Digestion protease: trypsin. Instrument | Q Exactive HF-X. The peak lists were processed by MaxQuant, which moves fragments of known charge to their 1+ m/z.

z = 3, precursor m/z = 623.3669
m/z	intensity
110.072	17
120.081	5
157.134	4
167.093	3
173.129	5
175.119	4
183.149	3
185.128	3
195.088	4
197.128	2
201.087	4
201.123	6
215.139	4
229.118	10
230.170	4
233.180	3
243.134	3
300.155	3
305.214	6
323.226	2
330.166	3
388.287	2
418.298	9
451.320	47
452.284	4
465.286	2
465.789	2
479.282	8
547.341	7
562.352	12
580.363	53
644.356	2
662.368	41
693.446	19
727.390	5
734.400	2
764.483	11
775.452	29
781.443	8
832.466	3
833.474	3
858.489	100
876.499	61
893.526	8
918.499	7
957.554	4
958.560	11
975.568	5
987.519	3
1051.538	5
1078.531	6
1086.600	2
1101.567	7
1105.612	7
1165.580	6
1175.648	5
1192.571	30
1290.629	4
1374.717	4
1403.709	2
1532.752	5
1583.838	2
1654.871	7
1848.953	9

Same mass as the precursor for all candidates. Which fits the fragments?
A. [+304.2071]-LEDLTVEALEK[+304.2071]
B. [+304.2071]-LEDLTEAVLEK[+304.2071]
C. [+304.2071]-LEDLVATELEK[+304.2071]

Option A, [+304.2071]-LEDLTVEALEK[+304.2071].

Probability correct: 0.99
Peaks accounted for: 157.134 = int(AL-28); 173.129 = int(TV-28); 185.128 = int(AL); 197.128 = int(LT-18); 201.087 = int(EA); 201.123 = int(TV); 215.139 = int(LT); 229.118 = int(DL); 243.134 = int(LE); 300.155 = int(VEA); 305.214 = cleaved tag; 330.166 = int(DLT); 418.298 = b(1); 451.320 = y(1); 547.341 = b(2); 562.352 = y(2)-18; 580.363 = y(2); 644.356 = b(3)-18; 662.368 = b(3); 693.446 = y(3); 764.483 = y(4); 775.452 = b(4); 858.489 = b(5)-18; 876.499 = b(5); 893.526 = y(5); 957.554 = b(6)-18; 975.568 = b(6); 1086.600 = b(7)-18; 1175.648 = b(8)